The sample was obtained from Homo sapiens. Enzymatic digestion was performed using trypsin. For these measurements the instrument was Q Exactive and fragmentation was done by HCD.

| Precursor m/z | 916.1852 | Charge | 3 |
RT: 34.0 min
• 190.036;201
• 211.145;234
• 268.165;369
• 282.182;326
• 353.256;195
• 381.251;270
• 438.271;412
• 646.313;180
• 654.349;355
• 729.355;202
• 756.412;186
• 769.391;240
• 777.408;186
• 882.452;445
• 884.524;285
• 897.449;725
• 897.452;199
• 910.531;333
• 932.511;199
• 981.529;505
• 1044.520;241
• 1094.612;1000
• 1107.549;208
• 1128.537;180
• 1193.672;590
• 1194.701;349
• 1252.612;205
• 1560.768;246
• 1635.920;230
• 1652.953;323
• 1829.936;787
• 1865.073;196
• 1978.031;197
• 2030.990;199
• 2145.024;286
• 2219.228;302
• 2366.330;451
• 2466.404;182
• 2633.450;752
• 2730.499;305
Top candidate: IPAVFKIDALNENKVLVLDTDYKK
How sure: 0.99
Formula: C127H208N30O37
Share of listed intensity explained: 56%
Cleavages seen: 13 of 23
Protein: Beta-lactoglobulin (LGB, P02754)
Residues: 94-117
Species: Bos taurus
Measured neutral mass: 2745.534 Da
Order not fixed by the main ion series: K6-I7, A9-K14, L18-D19, T20-D21, Y22-K24
Ions assigned:
b2+: 211.15
internal-PAV: 268.17
b3+: 282.18
a4+: 353.26
b4+: 381.25
y3+: 438.27
y5+: 654.35
y7+: 882.45
b8+: 884.52
y8+: 981.53
y9+: 1094.61
y10+: 1193.67
b15-NH3+: 1635.92
b15+: 1652.95
b17+: 1865.07
y17+: 1978.03
y19+: 2219.23
y20+: 2366.33
y23+: 2633.45